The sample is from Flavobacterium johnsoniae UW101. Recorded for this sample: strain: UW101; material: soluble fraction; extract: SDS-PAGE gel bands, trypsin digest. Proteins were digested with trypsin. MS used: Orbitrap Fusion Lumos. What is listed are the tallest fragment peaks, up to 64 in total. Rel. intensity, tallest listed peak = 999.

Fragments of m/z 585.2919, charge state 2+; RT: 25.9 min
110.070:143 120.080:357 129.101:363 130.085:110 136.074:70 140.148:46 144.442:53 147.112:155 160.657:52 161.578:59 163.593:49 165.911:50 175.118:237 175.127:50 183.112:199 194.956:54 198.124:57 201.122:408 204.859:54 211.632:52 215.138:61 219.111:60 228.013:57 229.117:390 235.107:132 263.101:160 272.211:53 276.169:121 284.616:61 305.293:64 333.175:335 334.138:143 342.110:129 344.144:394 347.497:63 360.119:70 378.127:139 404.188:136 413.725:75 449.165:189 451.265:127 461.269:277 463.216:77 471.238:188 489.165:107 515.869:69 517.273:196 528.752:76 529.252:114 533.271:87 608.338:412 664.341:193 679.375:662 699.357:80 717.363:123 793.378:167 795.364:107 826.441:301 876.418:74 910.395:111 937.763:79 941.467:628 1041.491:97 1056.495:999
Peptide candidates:
#1 IDDFAFKGEK: near certain
Modified residues: none
Chemical formula: C54H80N12O17
Calculated monoisotopic mass: 1168.5764 Da
Mass error: -6.1 ppm
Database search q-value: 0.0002
Protein match: Translocation and assembly module TamB C-terminal domain-containing protein (Fjoh_1899, A5FIP0)
Measured neutral mass: 1168.569 Da
Residues the ladder does not order: G8-E9
Matched peaks:
| m/z | ion |
|---|---|
| 147.112 | y1 +K |
| 333.175 | y3 +GE |
| 461.269 | y4 +K |
| 608.338 | y5 +F |
| 679.375 | y6 +A |
| 826.441 | y7 +F |
| 413.725 | y7^2+ |
| 941.467 | y8 +D |
| 471.238 | y8^2+ |
| 1056.495 | y9 +D |
| 528.752 | y9^2+ |
| 229.117 | b2 +ID |
| 344.144 | b3 +D |
| 129.101 | y1-18 |
| 130.085 | y1-17 |
| 876.418 | b8-18 |
| 201.122 | a2 |
| 219.111 | internal-FA |
| 235.107 | internal-DF-28 |
| 263.101 | internal-DF |
| 276.169 | internal-FK |
| 334.138 | internal-DFA |
| 378.127 | internal-DDF |
| 449.165 | internal-DDFA |
| 120.080 | imm. F |